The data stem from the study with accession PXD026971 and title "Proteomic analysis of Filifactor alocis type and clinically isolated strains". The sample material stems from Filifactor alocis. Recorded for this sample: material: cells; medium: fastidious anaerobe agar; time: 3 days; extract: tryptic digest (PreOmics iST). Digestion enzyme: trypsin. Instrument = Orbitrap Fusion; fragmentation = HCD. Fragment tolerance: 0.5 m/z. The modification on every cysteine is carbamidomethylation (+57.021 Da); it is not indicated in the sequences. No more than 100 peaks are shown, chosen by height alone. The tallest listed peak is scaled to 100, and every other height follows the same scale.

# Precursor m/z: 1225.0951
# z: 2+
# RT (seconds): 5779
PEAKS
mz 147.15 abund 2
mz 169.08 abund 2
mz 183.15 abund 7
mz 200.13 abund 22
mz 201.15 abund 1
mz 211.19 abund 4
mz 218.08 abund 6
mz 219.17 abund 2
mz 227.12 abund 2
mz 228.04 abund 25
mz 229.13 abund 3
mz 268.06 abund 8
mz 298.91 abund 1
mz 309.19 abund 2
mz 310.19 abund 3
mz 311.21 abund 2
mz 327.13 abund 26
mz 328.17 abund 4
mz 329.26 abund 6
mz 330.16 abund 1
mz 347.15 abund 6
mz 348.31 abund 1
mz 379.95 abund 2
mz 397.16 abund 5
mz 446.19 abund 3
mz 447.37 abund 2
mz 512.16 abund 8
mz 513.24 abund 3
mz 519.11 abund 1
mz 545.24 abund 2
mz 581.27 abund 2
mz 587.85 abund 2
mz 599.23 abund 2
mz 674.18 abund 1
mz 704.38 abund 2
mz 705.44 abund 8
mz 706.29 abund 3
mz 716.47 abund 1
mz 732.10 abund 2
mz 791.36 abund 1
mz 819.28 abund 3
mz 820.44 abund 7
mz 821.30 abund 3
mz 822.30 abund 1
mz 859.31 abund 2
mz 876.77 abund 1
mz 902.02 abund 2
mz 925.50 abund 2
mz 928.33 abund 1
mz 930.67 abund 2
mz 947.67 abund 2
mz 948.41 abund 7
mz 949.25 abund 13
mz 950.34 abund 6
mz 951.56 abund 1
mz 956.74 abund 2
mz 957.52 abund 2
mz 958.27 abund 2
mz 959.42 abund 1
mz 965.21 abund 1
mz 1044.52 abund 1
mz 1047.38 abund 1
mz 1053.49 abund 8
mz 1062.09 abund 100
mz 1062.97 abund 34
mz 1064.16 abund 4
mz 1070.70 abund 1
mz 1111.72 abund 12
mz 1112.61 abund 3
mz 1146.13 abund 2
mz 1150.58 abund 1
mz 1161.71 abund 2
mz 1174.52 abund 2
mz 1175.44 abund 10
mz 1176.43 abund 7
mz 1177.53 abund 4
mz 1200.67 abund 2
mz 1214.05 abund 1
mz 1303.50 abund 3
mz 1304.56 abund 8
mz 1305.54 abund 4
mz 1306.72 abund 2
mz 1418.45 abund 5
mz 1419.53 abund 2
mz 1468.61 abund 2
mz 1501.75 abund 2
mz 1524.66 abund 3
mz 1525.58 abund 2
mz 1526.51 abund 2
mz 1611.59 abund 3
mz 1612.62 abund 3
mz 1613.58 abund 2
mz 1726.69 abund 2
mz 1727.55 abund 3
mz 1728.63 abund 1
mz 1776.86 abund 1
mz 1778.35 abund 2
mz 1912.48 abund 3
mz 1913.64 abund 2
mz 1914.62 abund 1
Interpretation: NLVPLGEDSGYELLEDCVVEAK (confident, 99%)
PTMs: only the fixed ones
Formula: C106H169N25O39S
Precursor error: +1.1 ppm
Explained intensity: 56%
Cleavages seen: 11 of 21
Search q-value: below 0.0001
Species: Filifactor alocis
Order not fixed by the main ion series: N1-L2, P4-S9, G10-Y11, E15-C17
Assigned peaks: 147.15 [y1], 218.08 [y2], 347.15 [y3], 446.19 [y4], 545.24 [y5], 949.25 [y8], 1175.44 [y10], 1304.56 [y11], 1524.66 [y13], 1062.09 [y19²⁺], 1111.72 [y20²⁺], 228.04 [b2], 327.13 [b3], 925.50 [b9], 211.19 [b2-NH3], 309.19 [b3-H2O], 310.19 [b3-NH3], 200.13 [a2 or y2-H2O], 705.44 [y6 or b7-H2O], 1053.49 [y19-H2O²⁺ or y19-NH3²⁺], 950.34 [y8 iso1], 1176.43 [y10 iso1], 1305.54 [y11 iso1], 1525.58 [y13 iso1]